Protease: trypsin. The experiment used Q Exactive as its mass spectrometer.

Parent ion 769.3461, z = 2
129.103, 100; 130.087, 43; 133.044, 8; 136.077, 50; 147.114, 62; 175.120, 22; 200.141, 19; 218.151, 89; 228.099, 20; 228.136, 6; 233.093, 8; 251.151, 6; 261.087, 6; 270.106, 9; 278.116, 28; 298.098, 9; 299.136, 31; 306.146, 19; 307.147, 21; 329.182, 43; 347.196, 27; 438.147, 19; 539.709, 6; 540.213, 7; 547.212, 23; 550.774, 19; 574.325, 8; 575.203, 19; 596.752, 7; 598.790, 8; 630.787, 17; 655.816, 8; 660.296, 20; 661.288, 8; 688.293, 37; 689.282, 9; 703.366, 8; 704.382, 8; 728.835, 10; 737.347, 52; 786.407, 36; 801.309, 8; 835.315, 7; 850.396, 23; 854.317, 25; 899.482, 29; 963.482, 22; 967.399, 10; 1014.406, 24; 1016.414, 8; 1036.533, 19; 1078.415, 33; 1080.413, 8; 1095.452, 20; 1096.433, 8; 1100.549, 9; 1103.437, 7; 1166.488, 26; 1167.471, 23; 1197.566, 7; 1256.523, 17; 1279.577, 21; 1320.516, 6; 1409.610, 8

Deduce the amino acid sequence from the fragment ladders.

Charge 2+ and m/z 769.3461 put the neutral mass of the precursor at 1536.678 Da.

y ions, from the C-terminus, starting at water plus a proton (19.018):
y1 147.114: +128.096 = K
y2 218.151: +71.037 = A
y3 347.196: +129.045 = E
y5 574.325: +227.129 = possibly A + R, or L/I + N, or Q + V
y6 703.366: +129.041 = E
y7 850.396: +147.030 = M(+15.99)
y8 963.482: +113.086 = L/I
y9 1100.549: +137.067 = H
Step from the last y ion to MH+: 437.14 = a gap, not read here

With a proton (1.007) as the starting point, the b ladder from the N-terminus reads:
b2 278.116: +277.109 = possibly N + Y
b3 438.147: +160.031 = C(+57.02)
b4 575.203: +137.056 = H
b5 688.293: +113.090 = L/I
b6 835.315: +147.022 = M(+15.99)
b8 1078.415: +243.100 = possibly D + Q, or E + N, or G + W

The complement of y 574.325 lies 114.05 from b 1078.415: N
The complement of y 347.196 lies 113.08 from b 1078.415: L/I

Sequence with mass gaps: [277.109 Da]C[Carbamidomethyl]HLM[Oxidation]ENLEAK. Leu and Ile weigh the same, so both are written L.

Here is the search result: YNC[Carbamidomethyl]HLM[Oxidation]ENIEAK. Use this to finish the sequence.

Gap 277.109 -> YN (277.106)
Calculated mass 1536.670 Da; observed 1536.678 Da.

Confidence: very high
Fragment assignments: 129.103 (y1-H2O); 130.087 (y1-NH3); 133.044 (immonium C(cam)); 136.077 (immonium Y); 147.114 (y1); 200.141 (y2-H2O); 218.151 (y2); 228.136 (internal NI); 251.151 (internal HL); 261.087 (b2-NH3); 278.116 (b2); 298.098 (internal C[Carbamidomethyl]H); 329.182 (y3-H2O); 347.196 (y3); 438.147 (b3); 539.709 (b8++); 540.213 (b8++ M+1); 547.212 (a4); 550.774 (y9++); 574.325 (y5); 575.203 (b4); 598.790 (y10-CH4SO++); 630.787 (y10++); 660.296 (a5); 688.293 (b5); 703.366 (y6); 737.347 (p-CH4SO++); 786.407 (y7-CH4SO); 835.315 (b6); 850.396 (y7); 899.482 (y8-CH4SO); 963.482 (y8); 1078.415 (b8); 1100.549 (y9); 1320.516 (b10)